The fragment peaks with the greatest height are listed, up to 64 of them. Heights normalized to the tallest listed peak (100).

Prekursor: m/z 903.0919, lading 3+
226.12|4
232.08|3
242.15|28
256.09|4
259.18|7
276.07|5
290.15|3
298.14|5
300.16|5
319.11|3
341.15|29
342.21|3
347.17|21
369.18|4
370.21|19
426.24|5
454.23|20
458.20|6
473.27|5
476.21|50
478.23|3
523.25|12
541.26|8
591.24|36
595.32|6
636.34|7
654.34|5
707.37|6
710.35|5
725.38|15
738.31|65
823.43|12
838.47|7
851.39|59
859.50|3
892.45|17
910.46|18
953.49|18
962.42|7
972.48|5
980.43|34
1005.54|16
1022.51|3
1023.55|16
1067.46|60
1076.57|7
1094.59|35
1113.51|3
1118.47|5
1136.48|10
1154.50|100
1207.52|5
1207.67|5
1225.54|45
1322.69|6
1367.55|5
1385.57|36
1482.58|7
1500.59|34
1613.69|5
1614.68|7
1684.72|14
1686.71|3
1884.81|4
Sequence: AGLQPGADISIALDC[+57.0215]ASSELFDEGDR (99%)
Formula: C113H179N31O44S | Monoisotopic mass: 2706.2443 Da | Bonds covered: 20 of 25 | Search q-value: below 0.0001 | Source protein: Enolase (eno, A0AAE6M6D2) | Observed mass: 2706.254 Da | Order taken from the database: A1-L3, P5-A7, D25-R26
What each peak is: 1154.50 -> y10 | 738.31 -> y6 | 1067.46 -> y9 | 851.39 -> y7 | 476.21 -> y4 | 1225.54 -> y11 | 1385.57 -> y12 | 591.24 -> y5 | 1094.59 -> b12 | 1500.59 -> y13 | 980.43 -> y8 | 341.15 -> internal-PGAD | 242.15 -> b3 | 347.17 -> y3 | 454.23 -> internal-PGADI | 370.21 -> b4 | 910.46 -> b10 | 892.45 -> b10-H2O | 1023.55 -> b11 | 1005.54 -> b11-H2O | 1684.72 -> y15 | 823.43 -> b9 | 1136.48 -> y10-H2O | 541.26 -> internal-PGADIS | 1076.57 -> b12-H2O | 962.42 -> y8-H2O | 1482.58 -> y13-H2O | 595.32 -> b7 | 458.20 -> y4-H2O | 1322.69 -> b14 | 1207.52 -> y11-H2O | 710.35 -> b8 | 1367.55 -> y12-H2O | 1613.69 -> y14 | 1207.67 -> b13 | 276.07 -> internal-DC[+57.0215] | 300.16 -> internal-ADI | 1884.81 -> y17 | 226.12 -> internal-QP | 232.08 -> internal-C[+57.0215]A | 342.21 -> a4 | 290.15 -> y2 | 319.11 -> internal-C[+57.0215]AS

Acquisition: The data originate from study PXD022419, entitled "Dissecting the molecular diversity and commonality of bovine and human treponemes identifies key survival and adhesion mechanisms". The sample: organism: Treponema phagedenis; material: cell pellet. Proteolysis: trypsin. Source instrument: Q Exactive.